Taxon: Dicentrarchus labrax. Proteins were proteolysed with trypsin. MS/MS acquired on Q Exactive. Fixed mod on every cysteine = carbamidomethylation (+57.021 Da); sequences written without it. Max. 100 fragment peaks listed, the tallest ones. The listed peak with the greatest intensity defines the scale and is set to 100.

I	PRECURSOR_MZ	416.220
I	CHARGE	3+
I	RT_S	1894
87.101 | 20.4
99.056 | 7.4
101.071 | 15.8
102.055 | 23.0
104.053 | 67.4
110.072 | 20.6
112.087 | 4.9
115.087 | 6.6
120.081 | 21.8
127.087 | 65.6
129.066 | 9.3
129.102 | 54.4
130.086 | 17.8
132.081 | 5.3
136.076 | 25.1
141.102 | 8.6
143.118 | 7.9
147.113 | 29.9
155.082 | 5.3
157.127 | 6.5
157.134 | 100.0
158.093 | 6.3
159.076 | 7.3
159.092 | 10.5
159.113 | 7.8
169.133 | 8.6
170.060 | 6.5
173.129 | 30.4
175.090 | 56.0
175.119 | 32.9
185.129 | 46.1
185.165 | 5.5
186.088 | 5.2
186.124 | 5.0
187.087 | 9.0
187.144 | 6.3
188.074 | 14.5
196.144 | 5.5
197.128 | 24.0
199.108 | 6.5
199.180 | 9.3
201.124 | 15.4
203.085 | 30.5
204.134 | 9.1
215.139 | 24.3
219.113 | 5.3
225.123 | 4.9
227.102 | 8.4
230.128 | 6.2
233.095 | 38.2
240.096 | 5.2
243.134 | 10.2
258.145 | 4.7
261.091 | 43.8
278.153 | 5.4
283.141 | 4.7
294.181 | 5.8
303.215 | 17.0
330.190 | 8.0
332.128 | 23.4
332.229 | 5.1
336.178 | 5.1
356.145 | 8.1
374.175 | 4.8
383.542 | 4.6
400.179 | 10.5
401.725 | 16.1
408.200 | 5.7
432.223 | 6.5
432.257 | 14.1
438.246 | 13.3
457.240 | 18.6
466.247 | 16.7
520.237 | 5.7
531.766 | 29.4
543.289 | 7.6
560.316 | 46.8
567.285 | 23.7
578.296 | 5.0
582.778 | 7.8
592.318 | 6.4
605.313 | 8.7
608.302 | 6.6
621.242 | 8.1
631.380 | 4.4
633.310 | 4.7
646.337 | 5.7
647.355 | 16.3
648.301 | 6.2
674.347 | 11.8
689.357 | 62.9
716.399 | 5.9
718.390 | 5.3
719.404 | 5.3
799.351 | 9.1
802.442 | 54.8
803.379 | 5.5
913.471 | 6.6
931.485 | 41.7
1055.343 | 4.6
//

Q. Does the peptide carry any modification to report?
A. Negative.

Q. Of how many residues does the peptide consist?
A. 10 residues.

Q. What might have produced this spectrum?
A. LAMELEQERK
ID confidence: high

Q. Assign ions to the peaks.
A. 147.113 is y1; 303.215 is y2; 432.257 is y3; 560.316 is y4; 689.357 is y5; 802.442 is y6; 401.725 is y6++; 931.485 is y7; 466.247 is y7++; 531.766 is y8++; 567.285 is y9++; 185.129 is b2; 129.102 is y1-H2O; 130.086 is y1-NH3; 543.289 is y4-NH3; 336.178 is y5-H2O++; 913.471 is y7-H2O; 457.240 is y7-H2O++; 157.134 is a2; 332.128 is internal-AME; 374.175 is internal-MEL; 101.071 is imm Q; 102.055 is imm E; 104.053 is imm M; 112.087 is imm R-NH3

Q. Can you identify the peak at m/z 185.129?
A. m/z 185.129 = b2; the first 2 residues (LA), charge 1+.

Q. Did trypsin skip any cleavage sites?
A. 1 in total, after R9.

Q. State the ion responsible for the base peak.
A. Peak m/z 157.134 -> a2: the first 2 residues (LA), charge 1+, minus CO.

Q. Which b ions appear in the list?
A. b2.